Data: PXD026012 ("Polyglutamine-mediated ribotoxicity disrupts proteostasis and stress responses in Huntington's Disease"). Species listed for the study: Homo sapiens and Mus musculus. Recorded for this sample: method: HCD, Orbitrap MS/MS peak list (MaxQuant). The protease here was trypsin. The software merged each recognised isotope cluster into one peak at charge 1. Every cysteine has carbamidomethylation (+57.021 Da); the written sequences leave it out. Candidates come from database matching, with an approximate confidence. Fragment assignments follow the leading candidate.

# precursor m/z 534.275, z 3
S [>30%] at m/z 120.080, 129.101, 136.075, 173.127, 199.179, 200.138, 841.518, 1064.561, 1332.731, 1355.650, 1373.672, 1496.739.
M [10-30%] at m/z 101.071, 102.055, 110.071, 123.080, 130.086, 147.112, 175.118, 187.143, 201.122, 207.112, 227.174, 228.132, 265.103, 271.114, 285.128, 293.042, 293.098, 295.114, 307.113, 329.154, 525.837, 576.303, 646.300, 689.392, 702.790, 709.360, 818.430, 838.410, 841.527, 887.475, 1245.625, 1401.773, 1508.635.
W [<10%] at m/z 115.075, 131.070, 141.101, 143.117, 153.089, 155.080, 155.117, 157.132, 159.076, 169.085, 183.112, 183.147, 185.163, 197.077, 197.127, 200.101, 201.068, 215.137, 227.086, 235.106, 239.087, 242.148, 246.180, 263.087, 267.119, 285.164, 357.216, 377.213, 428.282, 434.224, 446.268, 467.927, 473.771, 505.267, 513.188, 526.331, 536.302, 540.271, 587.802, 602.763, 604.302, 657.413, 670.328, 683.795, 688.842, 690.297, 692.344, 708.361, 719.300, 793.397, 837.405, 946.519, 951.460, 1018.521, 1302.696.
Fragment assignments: y1 175.118 | y3 377.213 | y4 505.267 | y5 576.303 | y6 689.392 | y7 818.430 | y9^2+ 587.802 | y10 1245.625 | y11 1373.672 | b2 228.132 | y11-H2O 1355.650 | b9-NH3^2+ 540.271 | b10-NH3^2+ 604.302 | a2 200.138 | immonium Q 101.071 | immonium E 102.055
Sequence: NIQACK[+68.0262]ELAQTTR
Probability: 0.85
Other contenders: anything else (0.15)
Calculated mass: 1599.8039 Da | Intensity explained: 26% | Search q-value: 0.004